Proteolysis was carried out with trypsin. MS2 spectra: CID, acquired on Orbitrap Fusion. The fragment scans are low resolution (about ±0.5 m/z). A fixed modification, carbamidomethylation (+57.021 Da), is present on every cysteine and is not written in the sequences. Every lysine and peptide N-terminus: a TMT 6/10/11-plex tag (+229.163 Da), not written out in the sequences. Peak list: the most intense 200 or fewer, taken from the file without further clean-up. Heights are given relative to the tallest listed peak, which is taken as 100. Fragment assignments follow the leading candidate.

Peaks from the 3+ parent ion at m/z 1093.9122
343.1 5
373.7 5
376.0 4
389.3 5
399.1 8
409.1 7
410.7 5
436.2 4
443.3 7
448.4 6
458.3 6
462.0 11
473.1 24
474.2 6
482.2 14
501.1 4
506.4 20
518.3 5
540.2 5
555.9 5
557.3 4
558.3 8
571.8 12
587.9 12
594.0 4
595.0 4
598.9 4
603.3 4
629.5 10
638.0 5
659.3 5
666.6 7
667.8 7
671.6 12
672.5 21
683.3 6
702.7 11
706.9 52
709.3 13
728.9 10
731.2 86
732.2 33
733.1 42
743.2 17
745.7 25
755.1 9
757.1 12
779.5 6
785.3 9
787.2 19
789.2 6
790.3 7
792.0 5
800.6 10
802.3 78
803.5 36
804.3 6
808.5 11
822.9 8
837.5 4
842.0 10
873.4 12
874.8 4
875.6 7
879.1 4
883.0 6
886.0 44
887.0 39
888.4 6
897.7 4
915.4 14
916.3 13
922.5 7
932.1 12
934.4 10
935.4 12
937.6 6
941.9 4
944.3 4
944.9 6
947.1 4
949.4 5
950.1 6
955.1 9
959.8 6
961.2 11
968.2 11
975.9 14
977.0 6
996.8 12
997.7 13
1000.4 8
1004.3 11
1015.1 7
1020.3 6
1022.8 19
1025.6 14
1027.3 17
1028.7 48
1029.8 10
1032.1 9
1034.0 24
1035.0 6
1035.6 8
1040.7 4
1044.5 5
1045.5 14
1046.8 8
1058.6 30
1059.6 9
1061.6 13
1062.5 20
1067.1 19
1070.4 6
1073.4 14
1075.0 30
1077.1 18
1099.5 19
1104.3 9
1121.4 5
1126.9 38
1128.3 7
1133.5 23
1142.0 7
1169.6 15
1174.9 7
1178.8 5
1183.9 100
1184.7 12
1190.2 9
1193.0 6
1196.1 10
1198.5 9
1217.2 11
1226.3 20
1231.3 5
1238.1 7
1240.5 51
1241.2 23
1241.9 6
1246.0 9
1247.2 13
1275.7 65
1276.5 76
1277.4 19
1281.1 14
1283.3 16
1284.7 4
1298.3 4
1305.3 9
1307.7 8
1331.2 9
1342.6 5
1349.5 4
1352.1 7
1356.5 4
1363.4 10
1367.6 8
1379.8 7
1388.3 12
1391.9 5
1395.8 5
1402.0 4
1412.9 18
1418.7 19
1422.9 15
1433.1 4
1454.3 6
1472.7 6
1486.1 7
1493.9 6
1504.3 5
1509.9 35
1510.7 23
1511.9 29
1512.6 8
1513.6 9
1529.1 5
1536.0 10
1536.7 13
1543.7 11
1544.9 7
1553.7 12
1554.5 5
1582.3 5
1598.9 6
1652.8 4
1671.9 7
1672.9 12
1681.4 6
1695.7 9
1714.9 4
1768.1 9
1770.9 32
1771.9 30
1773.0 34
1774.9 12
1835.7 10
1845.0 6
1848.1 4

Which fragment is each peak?
731.2 [y6], 802.3 [y7 +A], 915.4 [y8 +L], 1028.7 [y9 +L], 1509.9 [y14], 1169.6 [y22++], 343.1 [b1 +L], 672.5 [b4 +ESL], 1058.6 [b8], 1543.7 [b13], 1671.9 [b14 +Q], 1770.9 [b15 +V], 886.0 [b15++], 1126.9 [b20++], 1275.7 [b23++ +LLA], 1553.7 [b28++], 1025.6 [b18-H2O++], 706.9 [y13++ or b12++], 785.3 [y7-NH3 or b5], 934.4 [y17++ or b16++], 1412.9 [y13 or b12], 732.2 [y6 13C], 803.5 [y7 13C], 1029.8 [y9 13C], 1059.6 [b8 13C], 1544.9 [b13 13C], 1771.9 [b15 13C]

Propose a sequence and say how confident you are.
LESLLSADPDAAMQVPEAAILLACPEAVR, 99%

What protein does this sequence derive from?
PIK helical domain-containing protein (PAPYR_5085, A0ABQ8UNY0), residues 1270 to 1298.

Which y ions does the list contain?
y6, y7, y8, y9, y14 and y22.